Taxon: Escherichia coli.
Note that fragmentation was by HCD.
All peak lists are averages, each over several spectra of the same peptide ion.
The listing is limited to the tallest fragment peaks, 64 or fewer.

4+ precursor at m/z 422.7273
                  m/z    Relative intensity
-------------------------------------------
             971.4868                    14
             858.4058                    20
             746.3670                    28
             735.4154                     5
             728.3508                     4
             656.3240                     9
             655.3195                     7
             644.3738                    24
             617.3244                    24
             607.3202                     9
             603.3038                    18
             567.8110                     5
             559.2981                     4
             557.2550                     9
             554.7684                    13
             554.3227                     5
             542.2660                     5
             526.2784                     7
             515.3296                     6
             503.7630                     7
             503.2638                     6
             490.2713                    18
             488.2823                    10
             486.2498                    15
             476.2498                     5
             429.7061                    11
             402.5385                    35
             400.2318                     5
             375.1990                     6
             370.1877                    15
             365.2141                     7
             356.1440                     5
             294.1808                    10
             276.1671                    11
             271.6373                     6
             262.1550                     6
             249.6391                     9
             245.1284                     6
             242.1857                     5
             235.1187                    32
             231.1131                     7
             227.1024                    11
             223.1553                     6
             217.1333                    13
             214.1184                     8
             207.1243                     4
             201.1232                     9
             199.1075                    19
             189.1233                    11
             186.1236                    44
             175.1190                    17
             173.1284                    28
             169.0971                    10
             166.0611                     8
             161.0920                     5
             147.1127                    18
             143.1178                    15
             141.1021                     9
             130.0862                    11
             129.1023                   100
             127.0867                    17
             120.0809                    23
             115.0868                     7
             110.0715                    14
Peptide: NVVAVPHIGSATHETR
Assignment confidence: 99%
Other contenders: none close
Modified residues: none; Backbone bonds with an ion: 8 of 15
Peak identities: 186.1236 [a2]; 402.5385 [y11^3]; 858.4058 [y8]; 603.3038 [y11^2]; 175.1190 [y1]; 370.1877 [y10^3]; 486.2498 [y9^2]; 971.4868 [y9]; 110.0715 [immonium H]; 276.1671 [y2]; 429.7061 [y8^2]; 214.1184 [b2]; 271.6373 [y4^2]; 542.2660 [y4]